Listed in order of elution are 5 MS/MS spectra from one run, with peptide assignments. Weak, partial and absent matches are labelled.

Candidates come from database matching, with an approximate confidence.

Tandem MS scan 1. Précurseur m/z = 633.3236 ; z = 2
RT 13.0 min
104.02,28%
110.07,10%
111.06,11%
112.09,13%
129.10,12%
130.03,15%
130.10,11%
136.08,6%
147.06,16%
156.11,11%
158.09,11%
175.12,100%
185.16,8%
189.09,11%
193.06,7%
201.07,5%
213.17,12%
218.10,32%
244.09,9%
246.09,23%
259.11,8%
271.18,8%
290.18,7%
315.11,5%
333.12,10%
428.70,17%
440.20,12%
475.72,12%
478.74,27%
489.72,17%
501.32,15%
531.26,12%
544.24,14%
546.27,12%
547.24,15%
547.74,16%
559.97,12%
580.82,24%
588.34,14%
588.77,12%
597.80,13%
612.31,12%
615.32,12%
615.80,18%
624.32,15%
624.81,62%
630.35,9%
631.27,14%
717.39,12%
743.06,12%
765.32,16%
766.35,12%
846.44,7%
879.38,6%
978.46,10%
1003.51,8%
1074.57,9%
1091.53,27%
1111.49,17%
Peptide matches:
#1 C(pam)ASFRENVLR (low, 40%)
Annotated peaks: 112.09 [imm(R-NH3)], 147.06 [a1+], 158.09 [y1-NH3+], 175.12 [y1+], 218.10 [a2+], 244.09 [internal-EN], 246.09 [b2+], 271.18 [y2-NH3+], 315.11 [b3-H2O+], 333.12 [b3+], 440.20 [b7++], 489.72 [b8++], 501.32 [y4+], 546.27 [b9++], 624.32 [precursor-H2O++], 624.81 [precursor-NH3++], 630.35 [y5+], 765.32 [b6+], 879.38 [b7+], 978.46 [b8+], 1003.51 [y8-NH3+], 1074.57 [y9-NH3+], 1091.53 [b9+]

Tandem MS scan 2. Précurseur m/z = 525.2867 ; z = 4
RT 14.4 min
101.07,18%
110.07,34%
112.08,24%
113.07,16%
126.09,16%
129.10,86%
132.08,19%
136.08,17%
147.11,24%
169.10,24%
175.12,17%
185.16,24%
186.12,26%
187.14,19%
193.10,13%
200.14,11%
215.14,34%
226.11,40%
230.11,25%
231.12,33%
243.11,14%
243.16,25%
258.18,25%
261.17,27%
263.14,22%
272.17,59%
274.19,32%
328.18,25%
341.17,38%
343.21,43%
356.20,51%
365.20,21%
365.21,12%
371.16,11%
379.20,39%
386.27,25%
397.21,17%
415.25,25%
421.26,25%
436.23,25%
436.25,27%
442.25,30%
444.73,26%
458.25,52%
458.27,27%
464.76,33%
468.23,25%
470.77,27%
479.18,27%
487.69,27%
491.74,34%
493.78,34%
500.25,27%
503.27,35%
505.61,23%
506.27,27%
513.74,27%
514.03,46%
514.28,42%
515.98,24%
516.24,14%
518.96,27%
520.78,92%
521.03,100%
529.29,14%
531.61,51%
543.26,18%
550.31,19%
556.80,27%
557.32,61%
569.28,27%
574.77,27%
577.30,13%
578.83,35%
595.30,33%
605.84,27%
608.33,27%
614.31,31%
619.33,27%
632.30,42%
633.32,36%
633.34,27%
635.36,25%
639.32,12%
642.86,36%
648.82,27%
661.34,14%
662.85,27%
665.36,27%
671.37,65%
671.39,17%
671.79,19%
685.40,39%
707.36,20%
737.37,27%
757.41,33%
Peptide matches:
#1 GYKH(cam)TLNQIDSVKVWPR (very low, 35%)
#2 GYK(cam)HTLNQIDSVKVWPR (very low, 20%)
#3 (cam)-GYKHTLNQIDSVKVWPR (very low, 15%)
The doubt is over which residue is modified.
Annotated peaks, assuming the first: 101.07 [imm(Q)], 110.07 [imm(H)], 136.08 [imm(Y)], 175.12 [y1+], 193.10 [a2+], 263.14 [b4-H2O++], 272.17 [y2+], 343.21 [y5++], 379.20 [b6++], 436.23 [b7++], 436.25 [y7++], 458.25 [y3+], 491.74 [b8-NH3++], 493.78 [y8++], 500.25 [b8++], 520.78 [precursor-H2O++++], 521.03 [precursor-NH3++++], 543.26 [b4+], 550.31 [y9++], 556.80 [b9++], 557.32 [y4+], 614.31 [b10++], 648.82 [b11-H2O++], 662.85 [y11-NH3++], 671.37 [y11++], 685.40 [y5+], 707.36 [b12++], 757.41 [b6+]

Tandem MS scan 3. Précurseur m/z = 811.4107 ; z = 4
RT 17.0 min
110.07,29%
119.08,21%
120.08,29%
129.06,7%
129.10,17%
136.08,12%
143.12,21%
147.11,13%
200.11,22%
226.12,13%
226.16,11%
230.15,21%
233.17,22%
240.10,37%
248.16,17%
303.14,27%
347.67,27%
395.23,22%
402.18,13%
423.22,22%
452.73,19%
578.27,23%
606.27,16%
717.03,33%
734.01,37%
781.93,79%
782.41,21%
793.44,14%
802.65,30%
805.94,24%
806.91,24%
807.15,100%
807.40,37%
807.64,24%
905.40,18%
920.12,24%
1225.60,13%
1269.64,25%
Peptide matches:
#1 QQTQHAVEGDC(pam)DIHVLKQDGQFSVLFTK (very low, 35%)
Annotated peaks: 110.07 [imm(H)], 120.08 [imm(F)], 129.10 [y1-H2O+], 147.11 [y1+], 230.15 [y2-H2O+], 240.10 [b2-NH3+], 248.16 [y2+], 303.14 [b5-H2O++], 347.67 [b6++], 395.23 [y3+], 578.27 [b15+++], 606.27 [b5-NH3+], 717.03 [y18+++], 806.91 [precursor-H2O++++], 807.15 [precursor-NH3++++], 807.40 [precursor-NH3++++ iso1], 905.40 [b8-NH3+], 1225.60 [y21++], 1269.64 [y11+]

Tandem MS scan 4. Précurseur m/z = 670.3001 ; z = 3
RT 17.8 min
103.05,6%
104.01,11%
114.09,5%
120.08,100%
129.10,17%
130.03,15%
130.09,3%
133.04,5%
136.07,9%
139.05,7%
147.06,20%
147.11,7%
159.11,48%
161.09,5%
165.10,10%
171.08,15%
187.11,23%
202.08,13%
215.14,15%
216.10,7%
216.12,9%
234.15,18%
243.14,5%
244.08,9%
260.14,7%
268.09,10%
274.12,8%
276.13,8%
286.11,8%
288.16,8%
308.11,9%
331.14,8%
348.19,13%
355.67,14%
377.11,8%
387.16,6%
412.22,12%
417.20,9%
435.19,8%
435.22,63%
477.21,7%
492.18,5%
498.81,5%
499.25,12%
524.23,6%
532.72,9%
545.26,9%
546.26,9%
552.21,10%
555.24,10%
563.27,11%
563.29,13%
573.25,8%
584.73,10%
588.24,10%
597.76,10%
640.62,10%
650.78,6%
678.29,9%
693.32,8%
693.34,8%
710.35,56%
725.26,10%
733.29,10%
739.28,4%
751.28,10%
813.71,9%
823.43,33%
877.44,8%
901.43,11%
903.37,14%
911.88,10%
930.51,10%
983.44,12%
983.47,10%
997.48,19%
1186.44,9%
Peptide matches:
#1 SVTDC(cam)TSNFC(pam)LFQSNSK (fairly high, 90%)
Bonds covered: 11 of 16
From protein: Serotransferrin (TF, Q29443)
Location: 637-653
Taxon: Bos taurus
Annotated peaks: 120.08 [imm(F)], 129.10 [y1-H2O+], 130.09 [y1-NH3+], 147.11 [y1+], 159.11 [a2+], 187.11 [b2+], 202.08 [internal-SN], 216.10 [internal-QS], 234.15 [y2+], 288.16 [b3+], 348.19 [y3+], 377.11 [internal-TDC(cam)], 412.22 [y7++], 435.22 [y4+], 477.21 [internal-FQSN], 499.25 [y8++], 545.26 [y5-H2O+], 546.26 [y5-NH3+], 563.27 [internal-C(pam)LFQ], 563.29 [y5+], 693.32 [y6-NH3+], 710.35 [y6+], 733.29 [b7-H2O+], 751.28 [b7+], 823.43 [y7+], 903.37 [y15-NH3++], 911.88 [y15++], 997.48 [y8+], 1186.44 [b10+]

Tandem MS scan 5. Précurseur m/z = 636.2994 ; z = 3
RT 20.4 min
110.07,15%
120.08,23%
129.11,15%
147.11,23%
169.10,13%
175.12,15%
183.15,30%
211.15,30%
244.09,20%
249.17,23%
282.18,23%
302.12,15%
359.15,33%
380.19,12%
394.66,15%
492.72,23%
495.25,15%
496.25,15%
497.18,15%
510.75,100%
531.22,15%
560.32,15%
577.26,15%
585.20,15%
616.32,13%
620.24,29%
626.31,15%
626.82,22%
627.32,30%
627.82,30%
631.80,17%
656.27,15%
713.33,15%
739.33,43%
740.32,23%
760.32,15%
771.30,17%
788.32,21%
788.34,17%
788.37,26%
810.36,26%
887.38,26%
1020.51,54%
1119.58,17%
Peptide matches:
#1 DQDFNPAVPLAE(me)NFC(cam)R (very low, 35%)
Annotated peaks: 120.08 [imm(F)], 175.12 [y1+], 244.09 [b2+], 282.18 [internal-PLA], 510.75 [y8++], 620.24 [b5+], 739.33 [y5+], 771.30 [b7-NH3+], 788.32 [b7+], 810.36 [y6+], 887.38 [b8+], 1020.51 [y8+], 1119.58 [y9+]

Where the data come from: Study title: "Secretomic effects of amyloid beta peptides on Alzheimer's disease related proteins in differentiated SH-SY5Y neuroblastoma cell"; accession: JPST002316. The biological source of the sample is Homo sapiens. Conditions of this sample: strain: SH-SY5Y; material: culture medium (secretome); differentiation: retinoic acid and BDNF; dose: 100 µg/mL; medium: DMEM with 10% FBS; method: nanoLC ZenoTOF 7600 DDA. Digestion of the proteins employed trypsin. The data were collected using HCD fragmentation.